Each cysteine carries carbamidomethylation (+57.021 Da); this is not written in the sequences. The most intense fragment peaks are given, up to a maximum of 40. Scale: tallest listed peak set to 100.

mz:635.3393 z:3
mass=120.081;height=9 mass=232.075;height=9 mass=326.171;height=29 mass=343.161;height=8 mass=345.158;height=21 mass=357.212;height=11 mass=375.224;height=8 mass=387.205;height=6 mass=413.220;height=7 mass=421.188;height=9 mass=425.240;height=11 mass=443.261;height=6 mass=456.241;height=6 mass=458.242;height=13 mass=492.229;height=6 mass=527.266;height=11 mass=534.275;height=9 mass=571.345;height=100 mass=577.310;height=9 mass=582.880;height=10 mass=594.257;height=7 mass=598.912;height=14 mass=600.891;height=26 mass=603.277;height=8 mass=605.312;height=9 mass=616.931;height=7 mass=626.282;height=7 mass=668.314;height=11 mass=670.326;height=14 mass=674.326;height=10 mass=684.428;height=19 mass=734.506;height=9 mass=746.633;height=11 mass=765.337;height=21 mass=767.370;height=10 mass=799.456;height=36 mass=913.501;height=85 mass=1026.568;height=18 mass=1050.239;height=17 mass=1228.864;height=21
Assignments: y5 571.35; y8 913.50; y7 799.46; DLP internal 326.17; b3 345.16; b6 765.34; y6 684.43; b4 458.24; DLPV internal 425.24; y3-H2O 357.21; LFC internal 421.19; b5 605.31; immonium F 120.08; b2 232.08; CLLF internal 534.28; LND internal 343.16; y3 375.22; CLL internal 387.21
Proposed peptide: ACLLFCLLNDLPVEVK
Confidence: 99%
Elemental formula: C86H142N20O24S2 | Theoretical neutral mass: 1902.9947 Da | Error: +0.7 ppm | Intensity explained: 63% | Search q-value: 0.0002 | Measured neutral mass: 1902.996 Da

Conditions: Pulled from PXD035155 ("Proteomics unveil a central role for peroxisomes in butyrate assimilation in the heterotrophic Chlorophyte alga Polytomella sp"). The analysed material came from Polytomella sp. SAG 198.80. Recorded for this sample: strain: SAG 198.80; material: cells; medium: HBP medium with butyrate (1 gC/L); time: exponential growth phase. The sample was digested using trypsin. The instrument in this experiment was Q Exactive HF.